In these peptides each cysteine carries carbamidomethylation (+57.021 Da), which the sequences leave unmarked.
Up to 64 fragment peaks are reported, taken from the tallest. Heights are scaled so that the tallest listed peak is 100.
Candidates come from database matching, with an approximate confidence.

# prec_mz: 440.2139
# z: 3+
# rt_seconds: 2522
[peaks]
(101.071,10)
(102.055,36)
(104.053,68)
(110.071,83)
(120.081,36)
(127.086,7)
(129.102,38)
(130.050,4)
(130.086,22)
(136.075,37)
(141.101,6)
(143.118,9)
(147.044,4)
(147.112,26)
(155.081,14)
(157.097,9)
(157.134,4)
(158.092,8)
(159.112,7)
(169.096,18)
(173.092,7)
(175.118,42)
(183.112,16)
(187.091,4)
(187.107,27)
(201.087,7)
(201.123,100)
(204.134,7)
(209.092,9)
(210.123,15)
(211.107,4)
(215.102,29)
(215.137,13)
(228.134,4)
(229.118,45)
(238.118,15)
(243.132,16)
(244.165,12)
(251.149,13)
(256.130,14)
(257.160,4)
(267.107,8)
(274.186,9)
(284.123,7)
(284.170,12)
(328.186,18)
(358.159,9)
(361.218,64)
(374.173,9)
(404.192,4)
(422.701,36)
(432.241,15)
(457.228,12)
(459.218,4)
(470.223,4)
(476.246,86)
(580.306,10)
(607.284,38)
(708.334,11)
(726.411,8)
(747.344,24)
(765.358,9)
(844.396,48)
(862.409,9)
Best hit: VDLEPGTMDSVR [very strong, 99%]
Formula: C54H91N15O21S
Error: -2.7 ppm
Share of listed intensity explained: 64%
Measured neutral mass: 1317.620 Da
Order not shown by the fragments: V1-D2
Assignments: 175.12 (y1); 274.19 (y2); 361.22 (y3); 476.25 (y4); 607.28 (y5); 708.33 (y6); 765.36 (y7); 862.41 (y8); 215.10 (b2); 328.19 (b3); 457.23 (b4); 158.09 (y1-NH3); 257.16 (y2-NH3); 459.22 (y4-NH3); 747.34 (y7-H2O); 374.17 (y7-H2O^2); 844.40 (y8-H2O); 422.70 (y8-H2O^2); 187.11 (a2); 127.09 (int(PG-CO)); 155.08 (int(PG)); 201.12 (int(DL-CO)); 215.14 (int(LE-CO)); 229.12 (int(DL)); 238.12 (int(PGT-H2O)); 243.13 (int(LE)); 256.13 (int(PGT)); 284.12 (int(EPG)); 358.16 (int(DLE)); 102.06 (immonium E); 104.05 (immonium M)

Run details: The biological material was derived from Homo sapiens. The sample: clinical group: rheumatoid arthritis; material: CD14+ monocytes; treatment: tocilizumab; time: 4 months; method: LC-MS/MS Q Exactive. Fragmentation: HCD.